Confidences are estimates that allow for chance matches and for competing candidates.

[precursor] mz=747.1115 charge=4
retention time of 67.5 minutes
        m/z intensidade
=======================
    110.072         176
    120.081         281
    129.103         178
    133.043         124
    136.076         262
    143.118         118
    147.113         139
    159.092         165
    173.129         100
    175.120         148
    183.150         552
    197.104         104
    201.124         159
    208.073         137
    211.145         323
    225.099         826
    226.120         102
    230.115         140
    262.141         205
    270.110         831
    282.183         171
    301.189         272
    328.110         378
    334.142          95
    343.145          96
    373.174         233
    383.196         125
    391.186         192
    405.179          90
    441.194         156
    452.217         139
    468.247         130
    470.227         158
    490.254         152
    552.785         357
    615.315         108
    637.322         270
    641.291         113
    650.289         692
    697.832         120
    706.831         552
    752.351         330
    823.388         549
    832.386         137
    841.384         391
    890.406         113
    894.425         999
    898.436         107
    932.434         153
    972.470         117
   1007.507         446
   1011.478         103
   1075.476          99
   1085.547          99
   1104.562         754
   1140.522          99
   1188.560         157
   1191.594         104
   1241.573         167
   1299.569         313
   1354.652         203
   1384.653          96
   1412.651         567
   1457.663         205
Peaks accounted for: 110.072 immonium H | 120.081 immonium F | 129.103 y1-H2O | 147.113 y1 | 173.129 int(LS-CO) | 183.150 int(LP-CO) | 197.104 a2 | 201.124 int(LS) | 211.145 int(LP) | 225.099 b2 | 262.141 y2 | 270.110 int(PGD) | 282.183 int(PLA) | 328.110 b3 | 334.142 int(ADF) | 373.174 y3-H2O | 383.196 int(LPGD) | 391.186 y3 | 405.179 int(AADF) | 441.194 b4 | 468.247 int(PLAAD) | 470.227 int(PGDLS) | 490.254 y4 | 552.785 y10^2 | 615.315 int(PLAADF) | 637.322 y5 | 650.289 b11^2 | 697.832 b12-H2O^2 | 706.831 b12^2 | 752.351 y6 | 823.388 y7 | 841.384 b15^2 | 894.425 y8 | 932.434 b17-H2O^2 | 1007.507 y9 | 1104.562 y10 | 1191.594 y11 | 1299.569 b11 | 1384.653 a12 | 1412.651 b12
First choice: SHCLTEVERDELPGDLSPLAADFVEDK
Estimated confidence: 99%
Also possible: n/a
Mods: none
Error: +3.2 ppm
Bonds covered: 17 of 26
Source protein: Albumin (ALB, A0A6J2DJK1)
Position in protein: 311-337
Species: Zalophus californianus
Order not shown by the fragments: S1-H2, T5-E11, P13-D15

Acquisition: Biological source: Zalophus californianus. Recorded for this sample: material: plasma, undepleted. Enzyme: trypsin. Instrument used: Orbitrap Fusion Lumos.